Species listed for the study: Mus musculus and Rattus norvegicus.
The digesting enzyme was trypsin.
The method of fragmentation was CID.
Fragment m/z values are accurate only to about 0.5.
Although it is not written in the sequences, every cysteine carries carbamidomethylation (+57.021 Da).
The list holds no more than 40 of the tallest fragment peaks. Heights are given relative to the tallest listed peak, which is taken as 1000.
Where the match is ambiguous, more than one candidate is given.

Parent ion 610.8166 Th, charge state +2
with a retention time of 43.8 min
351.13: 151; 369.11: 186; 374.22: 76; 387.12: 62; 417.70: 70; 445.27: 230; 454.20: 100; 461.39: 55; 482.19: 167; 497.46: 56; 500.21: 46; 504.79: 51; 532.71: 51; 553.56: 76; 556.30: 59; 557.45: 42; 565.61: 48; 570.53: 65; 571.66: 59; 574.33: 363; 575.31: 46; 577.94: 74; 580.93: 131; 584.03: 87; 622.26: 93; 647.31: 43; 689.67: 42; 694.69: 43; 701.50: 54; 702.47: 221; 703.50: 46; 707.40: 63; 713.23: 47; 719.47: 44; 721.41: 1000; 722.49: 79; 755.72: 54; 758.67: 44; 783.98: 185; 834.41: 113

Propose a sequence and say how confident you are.
[-17.0265]-QTSSIFEAAKR (almost certain)

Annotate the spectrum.
369.11 [b_4-H2O] | 374.22 [y_3] | 387.12 [b_4] | 417.70 [y_7 2+] | 445.27 [y_4] | 482.19 [b_5-H2O] | 500.21 [b_5] | 504.79 [y_9 2+] | 556.30 [y_5-H2O] | 574.33 [y_5] | 575.31 [y_5 13C] | 647.31 [b_6] | 721.41 [y_6] | 722.49 [y_6 13C] | 834.41 [y_7]

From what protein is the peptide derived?
Patatin-like phospholipase domain-containing protein 6 (Pnpla6, Q3TRM4, Mus musculus), residues 481 to 491 (other genes whose proteins hold it: 1).

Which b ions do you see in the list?
b4, b5 and b6.